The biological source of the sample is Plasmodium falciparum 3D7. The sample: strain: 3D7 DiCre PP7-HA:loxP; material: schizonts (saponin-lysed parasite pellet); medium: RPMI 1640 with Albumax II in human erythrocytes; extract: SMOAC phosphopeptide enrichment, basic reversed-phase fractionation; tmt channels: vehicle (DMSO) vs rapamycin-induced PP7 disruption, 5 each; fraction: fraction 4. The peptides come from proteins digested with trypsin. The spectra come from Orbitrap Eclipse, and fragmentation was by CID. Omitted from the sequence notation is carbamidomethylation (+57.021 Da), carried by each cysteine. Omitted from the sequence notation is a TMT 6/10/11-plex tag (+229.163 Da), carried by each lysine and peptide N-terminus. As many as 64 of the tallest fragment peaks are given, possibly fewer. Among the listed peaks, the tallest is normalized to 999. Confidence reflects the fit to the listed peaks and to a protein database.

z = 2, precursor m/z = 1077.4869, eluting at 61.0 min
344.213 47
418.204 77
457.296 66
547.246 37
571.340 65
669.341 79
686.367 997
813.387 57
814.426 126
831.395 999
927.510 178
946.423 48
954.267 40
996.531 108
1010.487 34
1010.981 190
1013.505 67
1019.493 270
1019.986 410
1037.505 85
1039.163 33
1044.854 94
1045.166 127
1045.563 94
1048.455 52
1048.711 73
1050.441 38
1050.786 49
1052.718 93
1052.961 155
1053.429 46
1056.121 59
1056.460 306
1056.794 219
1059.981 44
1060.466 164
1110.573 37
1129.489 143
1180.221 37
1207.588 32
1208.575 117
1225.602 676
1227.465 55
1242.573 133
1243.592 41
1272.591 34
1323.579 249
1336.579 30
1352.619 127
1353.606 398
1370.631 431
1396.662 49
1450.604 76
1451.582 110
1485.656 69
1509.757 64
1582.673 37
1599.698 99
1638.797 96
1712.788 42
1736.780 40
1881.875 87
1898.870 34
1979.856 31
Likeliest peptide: NINDQIS(ph)NDGNIENER
Confidence in the match: 99%
PTMs: phosphorylation on S7 | Theoretical neutral mass: 2152.9589 Da | Taxon: Plasmodium falciparum | Precursor neutral mass: 2152.959 Da | Residues the ladder does not order: G10-I12, N14-E15
Assigned peaks:
344.213 47 b1
418.204 77 y3
457.296 66 b2
547.246 37 y4
571.340 65 b3
669.341 79 b4-NH3
686.367 997 b4
813.387 57 y7-H2O
814.426 126 b5
831.395 999 y7
927.510 178 b6
946.423 48 y8
954.267 40 n/a
996.531 108 b7-H3PO4
1010.487 34 n/a
1010.981 190 n/a
1013.505 67 n/a
1019.493 270 n/a
1019.986 410 n/a
1037.505 85 n/a
1039.163 33 n/a
1044.854 94 n/a
1045.166 127 n/a
1045.563 94 n/a
1048.455 52 n/a
1048.711 73 n/a
1050.441 38 n/a
1050.786 49 n/a
1052.718 93 n/a
1052.961 155 n/a
1053.429 46 n/a
1056.121 59 n/a
1056.460 306 n/a
1056.794 219 n/a
1059.981 44 n/a
1060.466 164 y9
1110.573 37 b8-H3PO4
1129.489 143 y10-H3PO4
1180.221 37 n/a
1207.588 32 n/a
1208.575 117 n/a
1225.602 676 b9-H3PO4
1227.465 55 y10
1242.573 133 y11-H3PO4
1243.592 41 n/a
1272.591 34 n/a
1323.579 249 b9
1336.579 30 n/a
1352.619 127 n/a
1353.606 398 n/a
1370.631 431 y12-H3PO4
1396.662 49 b11-H3PO4
1450.604 76 y12-H2O
1451.582 110 y12-NH3
1485.656 69 y13-H3PO4
1509.757 64 b12-H3PO4
1582.673 37 n/a
1599.698 99 y14-H3PO4
1638.797 96 b13-H3PO4
1712.788 42 y15-H3PO4
1736.780 40 b13
1881.875 87 b15-H3PO4
1898.870 34 n/a
1979.856 31 b15